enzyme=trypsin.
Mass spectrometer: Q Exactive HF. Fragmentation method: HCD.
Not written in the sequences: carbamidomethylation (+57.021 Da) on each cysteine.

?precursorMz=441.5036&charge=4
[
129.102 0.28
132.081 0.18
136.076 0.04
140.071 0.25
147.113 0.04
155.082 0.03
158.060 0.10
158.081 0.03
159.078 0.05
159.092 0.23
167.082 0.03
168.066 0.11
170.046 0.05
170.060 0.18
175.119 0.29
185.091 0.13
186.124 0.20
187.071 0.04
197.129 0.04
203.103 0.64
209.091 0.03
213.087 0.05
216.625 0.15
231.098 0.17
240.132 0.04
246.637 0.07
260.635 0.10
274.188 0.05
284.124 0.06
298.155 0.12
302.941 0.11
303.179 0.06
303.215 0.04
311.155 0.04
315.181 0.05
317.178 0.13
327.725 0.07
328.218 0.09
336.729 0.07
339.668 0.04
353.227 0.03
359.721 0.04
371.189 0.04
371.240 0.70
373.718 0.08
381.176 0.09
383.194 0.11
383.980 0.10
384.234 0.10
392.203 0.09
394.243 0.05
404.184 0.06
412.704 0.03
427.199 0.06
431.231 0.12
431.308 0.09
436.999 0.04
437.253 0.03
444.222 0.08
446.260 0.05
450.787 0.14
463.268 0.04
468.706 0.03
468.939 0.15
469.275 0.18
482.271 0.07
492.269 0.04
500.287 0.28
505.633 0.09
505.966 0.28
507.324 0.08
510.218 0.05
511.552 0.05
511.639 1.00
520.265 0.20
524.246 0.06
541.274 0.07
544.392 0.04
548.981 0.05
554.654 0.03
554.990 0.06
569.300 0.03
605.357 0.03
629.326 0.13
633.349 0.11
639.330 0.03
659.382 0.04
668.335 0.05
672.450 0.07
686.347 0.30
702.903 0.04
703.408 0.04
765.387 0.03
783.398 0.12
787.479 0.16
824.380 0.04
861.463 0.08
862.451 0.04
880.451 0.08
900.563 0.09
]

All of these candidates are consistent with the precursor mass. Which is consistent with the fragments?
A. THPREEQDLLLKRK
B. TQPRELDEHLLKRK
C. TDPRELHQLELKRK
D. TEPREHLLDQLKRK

Answer: D (TEPREHLLDQLKRK). The matched b and y ions number 9 for A, 5 for B, 5 for C and 14 for D.

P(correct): 0.99
Fragment matches: y12+++ = 511.639, a2 = 203.103, y1-H2O = 129.102, internal PREH = 520.265, b2 = 231.098, y6 = 787.479, y7++ = 450.787, internal PREHL = 633.349, y12++++ iso1 = 384.234, y12++++ = 383.980, y3 = 431.308, y7 = 900.563, y5-NH3++ = 328.218, y8++ = 507.324, y5 = 672.450, y5++ = 336.729, y13+++ iso1 = 554.990, b2-H2O = 213.087, y6++ = 394.243, y4 = 544.392, y1 = 147.113, prec-H2O++++ = 436.999, y2 = 303.215, y13+++ = 554.654, prec-H2O++++ iso1 = 437.253
Probable co-eluting peptide: WKEPPGEEPVR/3 at m/z 441.89, with y1 = 175.119, y2 = 274.188, b2 = 315.181, y3 = 371.240, b3 = 444.222, b4 = 541.274, y5 = 629.326, y6 = 686.347, y7 = 783.398, y8 = 880.451